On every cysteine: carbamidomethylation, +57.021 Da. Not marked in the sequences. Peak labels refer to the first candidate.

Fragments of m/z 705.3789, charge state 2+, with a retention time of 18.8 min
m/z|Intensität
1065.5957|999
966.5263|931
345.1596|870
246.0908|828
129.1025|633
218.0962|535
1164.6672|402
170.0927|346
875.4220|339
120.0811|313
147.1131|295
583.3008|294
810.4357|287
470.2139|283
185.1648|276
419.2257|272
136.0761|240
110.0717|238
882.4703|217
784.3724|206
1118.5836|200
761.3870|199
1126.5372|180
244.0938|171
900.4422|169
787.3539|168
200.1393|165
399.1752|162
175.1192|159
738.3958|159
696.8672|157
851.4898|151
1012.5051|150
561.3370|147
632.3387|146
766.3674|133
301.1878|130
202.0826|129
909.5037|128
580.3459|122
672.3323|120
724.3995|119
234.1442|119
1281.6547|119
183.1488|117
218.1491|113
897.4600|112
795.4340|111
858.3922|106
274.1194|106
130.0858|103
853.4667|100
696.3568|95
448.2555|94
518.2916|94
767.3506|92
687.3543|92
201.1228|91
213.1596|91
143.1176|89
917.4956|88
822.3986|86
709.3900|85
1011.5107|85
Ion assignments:
147.1131  y1
580.3459  y5
709.3900  y6
810.4357  y7
909.5037  y8
966.5263  y9
1065.5957  y10
1164.6672  y11
246.0908  b2
345.1596  b3
129.1025  y1-H2O
130.0858  y1-NH3
218.0962  a2
696.8672  parent-NH3^2
201.1228  int. VT
120.0811  imm. F
Rank 1: NMVVGVTEGFTKK
Certainty: 99%
Could also be: none found
Mods: none; Intensity explained: 47%; Backbone bonds with an ion: 8 of 12; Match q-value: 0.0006; Source protein: Large ribosomal subunit protein uL6 (rplF, Q9KNZ9); Protein's organism: Vibrio cholerae; Order not shown by the fragments: N1-M2, G9-K12
Looks chimeric with: FNHAISNLDNINENVNASK, 3+, precursor 705.35. Ions: y2 234.1442, b3 399.1752, y4 419.2257, b4 470.2139, y5 518.2916, b5 583.3008, y6 632.3387, b7 784.3724, y8 875.4220, b8 897.4600

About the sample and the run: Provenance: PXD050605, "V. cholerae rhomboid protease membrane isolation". Taxonomy: Vibrio cholerae O1 biovar El Tor str. N16961. Sample conditions: strain: N16961; material: membrane fraction; fraction: gel band 10. The digest was prepared with trypsin. Mass spectrometer used: Orbitrap Fusion Lumos.